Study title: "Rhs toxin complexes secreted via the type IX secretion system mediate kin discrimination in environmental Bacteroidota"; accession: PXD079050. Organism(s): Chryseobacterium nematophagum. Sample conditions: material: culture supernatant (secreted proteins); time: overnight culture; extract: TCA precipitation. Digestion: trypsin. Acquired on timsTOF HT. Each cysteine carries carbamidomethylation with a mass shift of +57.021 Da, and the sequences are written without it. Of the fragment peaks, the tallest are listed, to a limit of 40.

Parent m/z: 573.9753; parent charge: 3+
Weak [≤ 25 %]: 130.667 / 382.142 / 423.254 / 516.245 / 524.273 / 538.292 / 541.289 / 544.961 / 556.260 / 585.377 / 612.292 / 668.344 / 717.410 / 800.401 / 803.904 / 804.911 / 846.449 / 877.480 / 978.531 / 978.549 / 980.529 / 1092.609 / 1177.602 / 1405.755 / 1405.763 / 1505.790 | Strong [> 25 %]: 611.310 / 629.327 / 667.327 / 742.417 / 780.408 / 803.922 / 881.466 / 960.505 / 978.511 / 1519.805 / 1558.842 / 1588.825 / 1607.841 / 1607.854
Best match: LSNGEKLPTLEDYLK
Est. probability: 0.99
Mods: none | Formula: C77H126N18O26 | Calculated mass: 1718.9091 Da | Matched intensity: 57% | Measured neutral mass: 1718.904 Da | Stretches of unproven order: G4-K6, Y13-K15
Fragment assignments: 1519.81 y13, 978.51 y8, 1588.83 y14-H2O, 803.92 y14 2+, 629.33 b6, 780.41 y6, 881.47 y7, 960.51 y8-H2O, 742.42 b7, 611.31 b6-H2O, 667.33 y5, 1405.76 y12, 612.29 b6-NH3, 538.29 y4, 423.25 y3, 556.26 int PTLED